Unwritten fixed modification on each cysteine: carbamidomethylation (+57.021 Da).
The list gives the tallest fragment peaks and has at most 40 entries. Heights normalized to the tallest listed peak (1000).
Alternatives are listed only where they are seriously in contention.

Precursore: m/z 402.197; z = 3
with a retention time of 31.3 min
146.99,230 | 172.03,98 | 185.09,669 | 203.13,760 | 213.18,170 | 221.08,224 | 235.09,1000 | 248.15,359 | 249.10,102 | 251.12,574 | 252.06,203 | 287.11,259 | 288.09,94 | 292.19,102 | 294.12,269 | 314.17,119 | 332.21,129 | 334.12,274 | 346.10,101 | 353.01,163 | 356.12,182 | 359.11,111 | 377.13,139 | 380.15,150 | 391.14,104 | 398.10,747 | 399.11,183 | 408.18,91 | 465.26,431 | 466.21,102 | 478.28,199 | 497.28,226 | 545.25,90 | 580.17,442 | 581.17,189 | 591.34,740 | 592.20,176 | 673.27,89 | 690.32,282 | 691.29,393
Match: LHM[+15.9949]VQDGNFK
Reliability: 99%
Chemical formula: C52H81N15O16S; Bond coverage: 8 of 9; Protein match: N-acetyl-gamma-glutamyl-phosphate reductase (argC, D6GTX7); Measured neutral mass: 1203.569 Da
Annotation: 146.99 (y1+); 251.12 (b2+); 294.12 (y2+); 380.15 (b3-H2O+); 391.14 (y3-NH3+); 398.10 (b3+); 408.18 (y3+); 465.26 (y4+); 466.21 (y4+ 13C); 497.28 (b4+); 580.17 (y5+); 581.17 (y5+ 13C)

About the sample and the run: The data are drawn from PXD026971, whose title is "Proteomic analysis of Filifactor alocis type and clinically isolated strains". Sample origin: Filifactor alocis. The sample: material: cells; medium: fastidious anaerobe agar; time: 3 days; extract: tryptic digest (PreOmics iST). The proteins had been digested by trypsin. The measurements used Orbitrap Fusion as the mass spectrometer and HCD for fragmentation. Fragments were measured at unit resolution, so match them within 0.5 m/z.